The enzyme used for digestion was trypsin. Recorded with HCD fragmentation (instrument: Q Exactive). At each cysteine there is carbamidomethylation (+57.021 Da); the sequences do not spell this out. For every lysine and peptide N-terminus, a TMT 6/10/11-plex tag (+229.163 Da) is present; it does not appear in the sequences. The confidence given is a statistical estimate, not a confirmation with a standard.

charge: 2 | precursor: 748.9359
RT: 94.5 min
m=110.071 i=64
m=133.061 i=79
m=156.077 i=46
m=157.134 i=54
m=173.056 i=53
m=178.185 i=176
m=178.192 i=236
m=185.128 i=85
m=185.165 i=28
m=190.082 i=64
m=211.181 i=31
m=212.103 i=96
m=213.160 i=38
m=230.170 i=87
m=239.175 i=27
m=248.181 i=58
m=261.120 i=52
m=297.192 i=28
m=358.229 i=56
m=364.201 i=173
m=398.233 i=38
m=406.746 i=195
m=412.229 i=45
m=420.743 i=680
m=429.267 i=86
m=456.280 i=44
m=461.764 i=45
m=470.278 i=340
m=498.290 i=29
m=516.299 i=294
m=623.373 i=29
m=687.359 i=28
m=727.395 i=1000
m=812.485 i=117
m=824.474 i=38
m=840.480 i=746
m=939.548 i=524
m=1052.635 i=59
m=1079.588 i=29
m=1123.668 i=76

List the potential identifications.
QASPNIVIALAGN
Conf.: 99%
Runners-up: none

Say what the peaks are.
133.061 y1 +N, 190.082 y2 +G, 261.120 y3 +A, 358.229 b1 +Q, 429.267 b2 +A, 516.299 b3 +S, 727.395 b5 +PN, 840.480 b6 +I, 939.548 b7 +V, 1052.635 b8 +I, 1123.668 b9 +A, 173.056 y2-NH3, 498.290 b3-H2O, 812.485 a6, 157.134 int IA-CO, 185.128 int IA, 185.165 int IV-CO, 212.103 int PN, 213.160 int IV, 230.170 whole tag

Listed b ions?
b1, b2, b3, b5, b6, b7, b8 and b9.

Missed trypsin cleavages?
None were missed.

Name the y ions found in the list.
y1, y2 and y3.